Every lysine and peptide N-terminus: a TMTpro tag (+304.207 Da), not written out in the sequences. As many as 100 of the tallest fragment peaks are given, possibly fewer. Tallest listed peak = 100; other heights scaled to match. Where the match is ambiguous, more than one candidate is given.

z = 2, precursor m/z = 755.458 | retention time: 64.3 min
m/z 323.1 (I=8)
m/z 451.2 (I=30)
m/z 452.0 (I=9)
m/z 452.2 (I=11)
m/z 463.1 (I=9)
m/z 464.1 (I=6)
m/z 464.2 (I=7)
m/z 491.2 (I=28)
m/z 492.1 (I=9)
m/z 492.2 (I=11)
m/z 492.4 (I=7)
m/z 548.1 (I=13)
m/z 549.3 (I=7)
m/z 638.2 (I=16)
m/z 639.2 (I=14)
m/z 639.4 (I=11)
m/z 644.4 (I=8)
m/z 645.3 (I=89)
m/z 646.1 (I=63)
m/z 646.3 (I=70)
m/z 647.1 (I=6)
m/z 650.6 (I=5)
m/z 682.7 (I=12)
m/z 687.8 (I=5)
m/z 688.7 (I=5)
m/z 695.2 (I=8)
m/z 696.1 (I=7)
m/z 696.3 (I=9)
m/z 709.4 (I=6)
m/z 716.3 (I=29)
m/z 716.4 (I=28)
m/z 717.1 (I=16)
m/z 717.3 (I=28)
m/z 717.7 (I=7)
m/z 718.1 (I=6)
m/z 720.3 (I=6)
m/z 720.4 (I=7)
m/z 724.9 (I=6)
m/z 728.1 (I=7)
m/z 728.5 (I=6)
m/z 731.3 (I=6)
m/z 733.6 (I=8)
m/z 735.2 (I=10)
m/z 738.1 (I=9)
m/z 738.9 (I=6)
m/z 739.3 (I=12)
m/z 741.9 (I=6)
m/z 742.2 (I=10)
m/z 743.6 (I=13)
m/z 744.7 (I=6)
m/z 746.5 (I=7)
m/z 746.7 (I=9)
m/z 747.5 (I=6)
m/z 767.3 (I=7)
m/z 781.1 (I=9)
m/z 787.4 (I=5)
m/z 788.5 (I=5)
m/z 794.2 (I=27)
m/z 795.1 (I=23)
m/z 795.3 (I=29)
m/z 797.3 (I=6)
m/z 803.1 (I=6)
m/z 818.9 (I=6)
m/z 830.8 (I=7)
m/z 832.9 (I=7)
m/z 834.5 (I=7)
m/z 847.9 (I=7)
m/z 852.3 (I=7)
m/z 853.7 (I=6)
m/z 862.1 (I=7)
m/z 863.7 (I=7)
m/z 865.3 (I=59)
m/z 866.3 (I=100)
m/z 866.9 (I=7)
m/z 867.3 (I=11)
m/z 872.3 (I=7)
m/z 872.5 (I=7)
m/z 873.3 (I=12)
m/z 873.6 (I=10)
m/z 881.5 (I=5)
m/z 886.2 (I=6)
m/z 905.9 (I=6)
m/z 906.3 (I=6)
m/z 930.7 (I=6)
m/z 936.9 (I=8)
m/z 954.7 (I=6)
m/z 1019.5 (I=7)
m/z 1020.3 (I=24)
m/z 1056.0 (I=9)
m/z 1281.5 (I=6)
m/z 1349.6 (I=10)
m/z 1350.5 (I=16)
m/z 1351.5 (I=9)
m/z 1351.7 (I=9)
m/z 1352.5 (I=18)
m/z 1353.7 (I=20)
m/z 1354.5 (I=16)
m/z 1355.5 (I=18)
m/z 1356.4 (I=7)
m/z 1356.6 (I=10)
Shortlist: {"WFGVAPPK": "99%"}
Mods: only the fixed ones | Calculated monoisotopic mass: 1508.9001 Da | Share of listed intensity explained: 24% | Bonds covered: 7 of 7 | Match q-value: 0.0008 | Protein match: SURP and G-patch domain-containing protein 1 (SUGP1, Q8IWZ8) | Position in protein: 17-24 | Species: Homo sapiens | Residues the ladder does not order: none
Assignments: y(1) at 451.2 | y(2) at 548.1 | y(3) at 645.3 | y(4) at 716.3 | y(6) at 872.3 | y(7) at 1019.5 | b(1) at 491.2 | b(2) at 638.2 | b(3) at 695.2 | b(4) at 794.2 | b(5) at 865.3 | a(1) at 463.1 | b(1) iso1 at 492.1

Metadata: Source species: Homo sapiens. Sample conditions: material: pluripotent stem cell chromatin; extract: anti-PCGF3+5 chromatin immunoprecipitation (RIME). Cleaved with trypsin. The instrument in this experiment was Orbitrap Fusion Lumos; ions were fragmented by CID. Fragments were measured at unit resolution, so match them within 0.5 m/z.